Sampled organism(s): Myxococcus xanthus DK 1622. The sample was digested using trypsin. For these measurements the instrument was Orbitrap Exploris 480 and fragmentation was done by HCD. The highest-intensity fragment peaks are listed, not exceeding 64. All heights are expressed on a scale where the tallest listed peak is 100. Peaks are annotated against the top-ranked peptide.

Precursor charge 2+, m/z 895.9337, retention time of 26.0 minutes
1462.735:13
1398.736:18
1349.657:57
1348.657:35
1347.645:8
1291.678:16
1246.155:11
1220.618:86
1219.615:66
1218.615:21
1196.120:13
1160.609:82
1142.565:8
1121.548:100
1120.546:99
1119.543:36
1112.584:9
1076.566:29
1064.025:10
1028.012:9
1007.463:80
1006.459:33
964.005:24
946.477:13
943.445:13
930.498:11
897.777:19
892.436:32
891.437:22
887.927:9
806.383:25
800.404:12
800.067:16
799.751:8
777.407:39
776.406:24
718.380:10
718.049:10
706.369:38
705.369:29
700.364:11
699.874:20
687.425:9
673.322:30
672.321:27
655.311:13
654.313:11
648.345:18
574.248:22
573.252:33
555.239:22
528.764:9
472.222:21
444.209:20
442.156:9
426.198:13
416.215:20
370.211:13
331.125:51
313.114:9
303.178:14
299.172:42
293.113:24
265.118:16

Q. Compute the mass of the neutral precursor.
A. Subtract 1.00728 from the m/z and multiply the result by 2: 1789.853 Da.

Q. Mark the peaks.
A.
| m/z | ion |
|---|---|
| 303.178 | y2+ |
| 313.114 | b4-H2O+ |
| 331.125 | b4+ |
| 416.215 | a5+ |
| 426.198 | b5-H2O+ |
| 444.209 | b5+ |
| 555.239 | b6-H2O+ |
| 573.252 | b6+ |
| 648.345 | y5+ |
| 654.313 | b7-H2O+ |
| 672.321 | b7+ |
| 705.369 | y6+ |
| 776.406 | y7+ |
| 891.437 | y8+ |
| 1006.459 | y9+ |
| 1119.543 | y10+ |
| 1218.615 | y11+ |
| 1347.645 | y12+ |

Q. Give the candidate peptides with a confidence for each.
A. TGGDLEVIDDAGPTFQR - 0.99

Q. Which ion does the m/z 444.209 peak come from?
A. What appears at m/z 444.209 is b5+, namely the first 5 residues (TGGDL), charge 1+.

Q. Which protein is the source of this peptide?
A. Serine aminopeptidase S33 domain-containing protein (MXAN_3284, Q1D790), residues 175 to 191.

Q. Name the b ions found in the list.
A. b4, b5, b6 and b7.